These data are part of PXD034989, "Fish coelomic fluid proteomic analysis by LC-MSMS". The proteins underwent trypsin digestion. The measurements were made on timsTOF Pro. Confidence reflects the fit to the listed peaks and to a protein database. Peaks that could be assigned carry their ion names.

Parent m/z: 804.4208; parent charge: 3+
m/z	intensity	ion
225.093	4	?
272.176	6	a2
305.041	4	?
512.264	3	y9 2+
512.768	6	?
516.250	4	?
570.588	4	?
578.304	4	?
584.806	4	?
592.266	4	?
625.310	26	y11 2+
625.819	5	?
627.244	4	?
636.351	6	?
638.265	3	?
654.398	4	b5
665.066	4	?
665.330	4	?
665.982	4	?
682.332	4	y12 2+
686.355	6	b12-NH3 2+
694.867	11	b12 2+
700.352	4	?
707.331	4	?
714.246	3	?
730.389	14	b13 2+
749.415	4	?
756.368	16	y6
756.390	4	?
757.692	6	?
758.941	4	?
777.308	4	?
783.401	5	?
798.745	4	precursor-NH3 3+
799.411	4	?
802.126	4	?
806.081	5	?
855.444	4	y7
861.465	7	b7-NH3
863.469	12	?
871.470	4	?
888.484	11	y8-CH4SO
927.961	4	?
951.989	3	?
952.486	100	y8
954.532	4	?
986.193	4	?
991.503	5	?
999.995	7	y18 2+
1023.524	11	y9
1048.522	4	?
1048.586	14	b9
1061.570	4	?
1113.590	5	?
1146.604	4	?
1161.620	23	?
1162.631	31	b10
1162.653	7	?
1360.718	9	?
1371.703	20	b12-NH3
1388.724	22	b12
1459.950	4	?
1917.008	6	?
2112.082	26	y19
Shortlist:
1. WILQLSHGLNPEAPVGM[+15.9949]YTLR | 90%
Formula: C110H171N29O30S | Calculated mass: 2410.2467 Da | Intensity explained: 62% | Backbone bonds with an ion: 9 of 20